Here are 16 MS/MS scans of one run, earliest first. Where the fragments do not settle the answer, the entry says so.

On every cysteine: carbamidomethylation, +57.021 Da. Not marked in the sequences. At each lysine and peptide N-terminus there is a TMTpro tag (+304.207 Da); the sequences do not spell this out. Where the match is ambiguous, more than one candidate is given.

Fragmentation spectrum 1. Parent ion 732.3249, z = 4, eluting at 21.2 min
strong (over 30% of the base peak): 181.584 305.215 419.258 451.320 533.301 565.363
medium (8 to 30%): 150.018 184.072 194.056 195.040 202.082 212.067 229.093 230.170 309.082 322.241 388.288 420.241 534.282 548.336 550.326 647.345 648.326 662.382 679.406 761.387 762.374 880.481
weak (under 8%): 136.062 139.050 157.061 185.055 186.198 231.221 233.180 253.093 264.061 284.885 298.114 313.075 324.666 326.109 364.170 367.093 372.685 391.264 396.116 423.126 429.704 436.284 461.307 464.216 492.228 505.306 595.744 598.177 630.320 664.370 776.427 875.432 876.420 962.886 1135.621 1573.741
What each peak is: nothing assigned
Hits: unknown

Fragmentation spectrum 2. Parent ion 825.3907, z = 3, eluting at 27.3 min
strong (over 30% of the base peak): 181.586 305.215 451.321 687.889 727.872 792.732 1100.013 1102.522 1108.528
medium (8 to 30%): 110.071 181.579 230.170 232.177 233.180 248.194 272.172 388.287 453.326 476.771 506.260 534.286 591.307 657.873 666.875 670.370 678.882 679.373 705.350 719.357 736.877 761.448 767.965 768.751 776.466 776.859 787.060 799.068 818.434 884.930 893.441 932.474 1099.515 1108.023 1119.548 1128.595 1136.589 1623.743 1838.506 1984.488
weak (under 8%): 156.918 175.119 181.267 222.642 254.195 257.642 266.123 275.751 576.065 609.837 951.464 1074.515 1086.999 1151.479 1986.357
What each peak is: y1 = 451.321, y5²⁺ = 476.771, y6²⁺ = 534.286, b3 = 591.307, b4 = 705.350, b5 = 818.434, b6 = 932.474, y7-H3PO4 = 1136.589, y13-H3PO4²⁺ = 893.441, precursor-H3PO4³⁺ = 792.732, immonium H = 110.071, cleaved tag = 305.215
Hits:
#1 GNDNINGNHS[+79.9663]DRESEK [0.85]
#2 GNDNINGNHSDRES[+79.9663]EK [0.05]

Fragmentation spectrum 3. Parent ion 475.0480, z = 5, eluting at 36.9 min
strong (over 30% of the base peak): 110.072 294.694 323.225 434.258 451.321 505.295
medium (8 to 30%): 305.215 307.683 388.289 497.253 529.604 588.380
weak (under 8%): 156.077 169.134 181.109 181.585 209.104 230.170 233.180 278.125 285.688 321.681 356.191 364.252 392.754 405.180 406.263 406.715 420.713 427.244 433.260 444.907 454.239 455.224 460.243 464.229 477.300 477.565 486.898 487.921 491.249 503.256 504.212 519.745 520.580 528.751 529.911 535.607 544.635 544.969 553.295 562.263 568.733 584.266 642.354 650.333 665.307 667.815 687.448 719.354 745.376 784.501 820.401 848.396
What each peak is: nothing assigned
Hits: no confident match

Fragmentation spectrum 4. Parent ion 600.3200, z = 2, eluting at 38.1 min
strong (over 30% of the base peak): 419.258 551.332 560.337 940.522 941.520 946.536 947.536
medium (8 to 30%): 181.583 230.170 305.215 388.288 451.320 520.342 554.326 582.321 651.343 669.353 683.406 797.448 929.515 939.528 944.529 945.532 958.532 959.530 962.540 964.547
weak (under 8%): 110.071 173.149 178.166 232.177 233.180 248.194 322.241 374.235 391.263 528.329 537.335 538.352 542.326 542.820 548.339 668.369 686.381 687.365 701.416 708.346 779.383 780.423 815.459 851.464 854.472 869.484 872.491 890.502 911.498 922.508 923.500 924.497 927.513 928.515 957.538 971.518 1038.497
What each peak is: nothing assigned
Hits: unknown

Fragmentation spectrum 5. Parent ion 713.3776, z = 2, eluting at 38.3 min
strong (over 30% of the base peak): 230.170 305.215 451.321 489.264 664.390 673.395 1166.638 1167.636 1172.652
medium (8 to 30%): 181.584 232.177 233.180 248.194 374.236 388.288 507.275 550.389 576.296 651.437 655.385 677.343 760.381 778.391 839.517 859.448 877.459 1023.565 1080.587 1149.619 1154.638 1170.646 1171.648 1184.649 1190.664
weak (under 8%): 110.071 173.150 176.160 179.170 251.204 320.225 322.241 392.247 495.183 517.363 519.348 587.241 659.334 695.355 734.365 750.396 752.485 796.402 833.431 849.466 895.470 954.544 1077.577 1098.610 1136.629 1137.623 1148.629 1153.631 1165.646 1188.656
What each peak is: y1 = 451.321, y3 = 651.437, y5 = 839.517, y6 = 954.544, b2 = 587.241, b2-H3PO4 = 489.264, b4-H3PO4 = 677.343, b6-H3PO4 = 877.459, precursor-H3PO4²⁺ = 664.390, cleaved tag = 305.215
Hits:
#1 S[+79.9663]DTSSIK [0.60]
#2 S[+79.9663]DSTSIK [0.05]

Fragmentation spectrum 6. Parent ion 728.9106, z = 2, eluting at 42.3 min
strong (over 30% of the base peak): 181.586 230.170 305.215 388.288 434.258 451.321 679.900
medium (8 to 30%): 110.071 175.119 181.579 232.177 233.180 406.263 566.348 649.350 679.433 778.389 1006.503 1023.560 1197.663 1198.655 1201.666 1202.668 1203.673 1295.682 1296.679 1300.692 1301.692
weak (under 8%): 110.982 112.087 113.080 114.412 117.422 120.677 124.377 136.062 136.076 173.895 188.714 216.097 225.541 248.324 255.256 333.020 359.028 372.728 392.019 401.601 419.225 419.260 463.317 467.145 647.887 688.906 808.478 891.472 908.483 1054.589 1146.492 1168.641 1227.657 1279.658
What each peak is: y1 = 451.321, y2 = 566.348, y3 = 679.433, y4 = 808.478, y6 = 1023.560, b1 = 434.258, b3 = 649.350, b4 = 778.389, b5 = 891.472, b6 = 1006.503, a1 = 406.263, cleaved tag = 305.215
Hits:
#1 ETNELDK [0.65]

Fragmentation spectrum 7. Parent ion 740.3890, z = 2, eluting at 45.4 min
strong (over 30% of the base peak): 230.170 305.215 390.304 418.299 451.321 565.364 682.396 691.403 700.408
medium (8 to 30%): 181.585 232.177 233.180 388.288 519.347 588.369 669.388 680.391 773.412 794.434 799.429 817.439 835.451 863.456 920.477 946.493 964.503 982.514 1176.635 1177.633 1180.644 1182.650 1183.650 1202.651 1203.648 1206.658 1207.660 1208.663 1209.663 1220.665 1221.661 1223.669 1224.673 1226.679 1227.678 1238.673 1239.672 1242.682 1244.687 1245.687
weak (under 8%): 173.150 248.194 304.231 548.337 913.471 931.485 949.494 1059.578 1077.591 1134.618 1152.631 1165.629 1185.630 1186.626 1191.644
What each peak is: y1 = 451.321, y2 = 565.364, y3 = 680.391, y4 = 794.434, b1 = 418.299, b2 = 519.347, y2-NH3 = 548.337, y5-H3PO4 = 863.456, y6-H3PO4 = 964.503, b3-H3PO4 = 588.369, b5-H3PO4 = 817.439, b6-H3PO4 = 931.485, a1 = 390.304, precursor-H3PO4²⁺ = 691.403, cleaved tag = 305.215
Hits:
#1 ITS[+79.9663]NDNK [0.85]

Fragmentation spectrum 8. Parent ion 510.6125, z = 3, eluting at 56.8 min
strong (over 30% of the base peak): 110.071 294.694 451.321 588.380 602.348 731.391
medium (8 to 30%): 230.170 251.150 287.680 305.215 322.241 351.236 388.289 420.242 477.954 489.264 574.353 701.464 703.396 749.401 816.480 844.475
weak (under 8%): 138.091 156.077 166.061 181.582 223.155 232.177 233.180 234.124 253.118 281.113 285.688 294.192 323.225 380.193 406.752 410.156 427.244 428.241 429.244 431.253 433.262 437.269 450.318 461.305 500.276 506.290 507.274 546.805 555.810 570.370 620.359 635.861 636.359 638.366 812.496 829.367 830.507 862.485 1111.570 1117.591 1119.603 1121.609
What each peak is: y1 = 451.321, y2 = 588.380, y2²⁺ = 294.694, y3 = 701.464, y3²⁺ = 351.236, y4 = 830.507, b1 = 420.242, b4 = 829.367, y2-H2O = 570.370, y4-H2O = 812.496, y4-H2O²⁺ = 406.752, b2-H3PO4 = 489.264, b3-H3PO4 = 602.348, b4-H3PO4 = 731.391, b5-H3PO4 = 844.475, precursor-H3PO4³⁺ = 477.954, internal LH-CO = 223.155, internal LH = 251.150, internal ELH = 380.193, immonium H = 110.071, cleaved tag = 305.215
Hits:
#1 DS[+79.9663]LELHK [0.75]

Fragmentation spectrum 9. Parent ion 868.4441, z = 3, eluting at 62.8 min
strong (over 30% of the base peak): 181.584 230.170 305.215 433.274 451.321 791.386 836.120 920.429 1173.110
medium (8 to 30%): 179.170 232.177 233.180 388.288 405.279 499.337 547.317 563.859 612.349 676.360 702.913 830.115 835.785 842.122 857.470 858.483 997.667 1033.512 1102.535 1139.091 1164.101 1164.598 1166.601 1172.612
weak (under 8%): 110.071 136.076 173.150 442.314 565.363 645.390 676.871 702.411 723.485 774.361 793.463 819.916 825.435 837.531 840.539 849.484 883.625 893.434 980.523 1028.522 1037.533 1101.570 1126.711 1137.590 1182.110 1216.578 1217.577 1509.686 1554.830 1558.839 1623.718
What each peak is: y1 = 451.321, y4 = 1126.711, y4²⁺ = 563.859, y5²⁺ = 645.390, y6²⁺ = 702.411, y9-H3PO4²⁺ = 849.484, b6-H3PO4 = 1102.535, b7-H3PO4 = 1216.578, precursor-H3PO4³⁺ = 835.785, immonium Y = 136.076, cleaved tag = 305.215
Hits:
#1 Y[+79.9663]IFT[+79.9663]PNNYKNEK [0.80]

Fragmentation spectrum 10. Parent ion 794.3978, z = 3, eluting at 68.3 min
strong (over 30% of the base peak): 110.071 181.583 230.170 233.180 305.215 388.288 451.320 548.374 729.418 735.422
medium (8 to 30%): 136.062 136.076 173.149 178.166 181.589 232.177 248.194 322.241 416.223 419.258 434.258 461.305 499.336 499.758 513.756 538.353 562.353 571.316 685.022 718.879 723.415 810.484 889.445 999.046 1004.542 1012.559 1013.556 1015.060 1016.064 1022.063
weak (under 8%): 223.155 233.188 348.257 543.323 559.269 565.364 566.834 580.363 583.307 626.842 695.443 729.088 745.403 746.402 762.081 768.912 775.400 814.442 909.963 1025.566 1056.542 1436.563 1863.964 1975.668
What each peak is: nothing assigned
Hits: no confident match

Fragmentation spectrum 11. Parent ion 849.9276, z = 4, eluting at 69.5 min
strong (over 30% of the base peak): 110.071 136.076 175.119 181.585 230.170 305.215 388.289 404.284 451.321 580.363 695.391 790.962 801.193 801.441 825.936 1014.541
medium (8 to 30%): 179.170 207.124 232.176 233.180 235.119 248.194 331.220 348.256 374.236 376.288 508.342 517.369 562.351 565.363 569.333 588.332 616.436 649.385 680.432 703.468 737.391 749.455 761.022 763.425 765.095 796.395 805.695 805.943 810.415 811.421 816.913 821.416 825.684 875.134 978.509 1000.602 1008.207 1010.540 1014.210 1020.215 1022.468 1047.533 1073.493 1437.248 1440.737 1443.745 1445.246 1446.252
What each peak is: nothing assigned
Hits: unassigned

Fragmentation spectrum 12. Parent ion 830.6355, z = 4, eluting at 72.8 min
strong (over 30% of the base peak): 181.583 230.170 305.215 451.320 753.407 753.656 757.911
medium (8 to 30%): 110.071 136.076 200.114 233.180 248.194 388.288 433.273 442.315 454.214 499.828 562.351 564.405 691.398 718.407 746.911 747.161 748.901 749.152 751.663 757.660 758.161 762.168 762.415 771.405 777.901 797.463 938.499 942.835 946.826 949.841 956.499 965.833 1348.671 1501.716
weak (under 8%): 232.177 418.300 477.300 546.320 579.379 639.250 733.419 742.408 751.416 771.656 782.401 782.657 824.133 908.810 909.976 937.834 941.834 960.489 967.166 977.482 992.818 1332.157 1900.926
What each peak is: nothing assigned
Hits: no confident match

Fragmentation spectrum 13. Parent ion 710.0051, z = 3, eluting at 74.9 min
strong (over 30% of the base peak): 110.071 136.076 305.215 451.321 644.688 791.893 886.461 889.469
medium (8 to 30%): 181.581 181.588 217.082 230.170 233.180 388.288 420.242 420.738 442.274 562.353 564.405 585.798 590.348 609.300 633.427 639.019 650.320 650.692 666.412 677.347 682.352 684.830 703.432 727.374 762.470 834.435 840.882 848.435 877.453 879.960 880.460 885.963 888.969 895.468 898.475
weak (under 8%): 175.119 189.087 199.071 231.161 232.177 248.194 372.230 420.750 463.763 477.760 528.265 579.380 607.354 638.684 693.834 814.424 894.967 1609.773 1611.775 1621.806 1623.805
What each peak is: y1 = 451.321, y2 = 564.405, b1²⁺ = 231.161, y3-H3PO4 = 633.427, y4-H3PO4 = 762.470, b2-NH3 = 607.354, b4-H3PO4²⁺ = 420.738, b5-H3PO4²⁺ = 477.760, b7-H3PO4²⁺ = 585.798, b8-H3PO4²⁺ = 650.320, precursor-H3PO4³⁺ = 677.347, immonium Y = 136.076, cleaved tag = 305.215
Hits:
#1 RYFS[+79.9663]NSEES[+79.9663]IK [0.80]

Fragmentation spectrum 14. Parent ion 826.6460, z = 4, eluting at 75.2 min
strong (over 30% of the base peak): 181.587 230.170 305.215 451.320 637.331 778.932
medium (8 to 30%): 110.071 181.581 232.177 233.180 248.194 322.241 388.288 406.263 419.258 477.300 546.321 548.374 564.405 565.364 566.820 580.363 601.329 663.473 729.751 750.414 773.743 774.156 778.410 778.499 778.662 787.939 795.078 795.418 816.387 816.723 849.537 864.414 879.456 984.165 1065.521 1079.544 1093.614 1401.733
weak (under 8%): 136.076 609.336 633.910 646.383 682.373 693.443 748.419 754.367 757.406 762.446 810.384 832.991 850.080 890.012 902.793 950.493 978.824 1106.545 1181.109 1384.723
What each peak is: nothing assigned
Hits: none found

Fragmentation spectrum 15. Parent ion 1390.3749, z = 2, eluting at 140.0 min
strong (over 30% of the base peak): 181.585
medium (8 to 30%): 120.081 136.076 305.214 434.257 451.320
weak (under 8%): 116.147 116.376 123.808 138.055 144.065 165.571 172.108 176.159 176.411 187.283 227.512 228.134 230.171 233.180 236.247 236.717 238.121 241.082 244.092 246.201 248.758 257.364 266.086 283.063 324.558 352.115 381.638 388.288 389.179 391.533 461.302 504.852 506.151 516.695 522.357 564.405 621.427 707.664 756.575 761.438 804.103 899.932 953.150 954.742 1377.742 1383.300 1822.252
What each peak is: nothing assigned
Hits: not identified

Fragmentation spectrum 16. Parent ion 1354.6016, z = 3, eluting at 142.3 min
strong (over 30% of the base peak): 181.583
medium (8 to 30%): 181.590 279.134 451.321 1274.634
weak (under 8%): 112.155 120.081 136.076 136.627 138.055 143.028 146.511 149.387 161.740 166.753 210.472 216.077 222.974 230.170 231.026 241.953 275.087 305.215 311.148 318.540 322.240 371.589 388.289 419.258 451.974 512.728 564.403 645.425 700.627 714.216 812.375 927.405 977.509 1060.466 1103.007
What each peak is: nothing assigned
Hits: unassigned

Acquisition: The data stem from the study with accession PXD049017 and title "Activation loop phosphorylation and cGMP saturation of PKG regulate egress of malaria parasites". Sample from Plasmodium falciparum 3D7. Sample conditions: strain: 3D7; material: schizonts; treatment: compound 2 for 2 h then washout for 15 min; extract: phosphopeptides (SMOAC TiO2 and Fe-NTA), high pH reversed-phase fraction; tmt mix: PKG-GFP control, pkg T695A and pkg T695E lines (rapamycin treated), 3 biological x 2 technical replicates; fraction: 4. The digest was prepared with trypsin. How were the spectra acquired? On Orbitrap Eclipse, using HCD.